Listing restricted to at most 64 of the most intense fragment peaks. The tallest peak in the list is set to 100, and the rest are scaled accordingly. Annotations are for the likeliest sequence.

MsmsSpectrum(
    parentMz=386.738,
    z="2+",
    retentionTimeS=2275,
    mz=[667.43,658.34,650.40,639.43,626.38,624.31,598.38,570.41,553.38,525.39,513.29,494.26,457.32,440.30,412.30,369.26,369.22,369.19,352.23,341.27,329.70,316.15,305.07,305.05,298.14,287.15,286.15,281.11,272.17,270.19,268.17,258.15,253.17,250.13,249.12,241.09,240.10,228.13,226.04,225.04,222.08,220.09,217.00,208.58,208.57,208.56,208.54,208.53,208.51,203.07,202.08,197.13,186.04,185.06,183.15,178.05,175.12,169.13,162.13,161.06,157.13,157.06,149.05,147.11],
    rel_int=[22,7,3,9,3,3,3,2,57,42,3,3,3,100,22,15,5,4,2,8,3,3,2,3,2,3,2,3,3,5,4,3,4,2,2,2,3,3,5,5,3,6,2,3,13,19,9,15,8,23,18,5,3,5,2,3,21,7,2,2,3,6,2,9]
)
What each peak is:
m/z 220.09: y2
m/z 270.19: b2
m/z 369.26: b3
m/z 440.30: b4
m/z 553.38: b5
m/z 667.43: b6
m/z 202.08: y2-H2O
m/z 203.07: y2-NH3
m/z 316.15: y3-NH3
m/z 253.17: b2-NH3
m/z 352.23: b3-NH3
m/z 650.40: b6-NH3
m/z 341.27: a3
m/z 412.30: a4
m/z 525.39: a5
m/z 639.43: a6
m/z 228.13: int(LN)
Ranked matches:
#1 RLVALNS	probable, 95%
Mods: none
Calculated mass: 771.4603 Da
Share of listed intensity explained: 60%
Bonds covered: 5 of 6
From protein: Corticosteroid-binding globulin (Serpina6, Q06770)
Observed mass: 771.461 Da
Stretches of unproven order: R1-L2

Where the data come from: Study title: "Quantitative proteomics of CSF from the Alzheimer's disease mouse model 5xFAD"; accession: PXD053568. This sample is of Mus musculus origin. The sample: material: cerebrospinal fluid. Proteins were digested with trypsin. Recorded with HCD fragmentation (instrument: Q Exactive HF).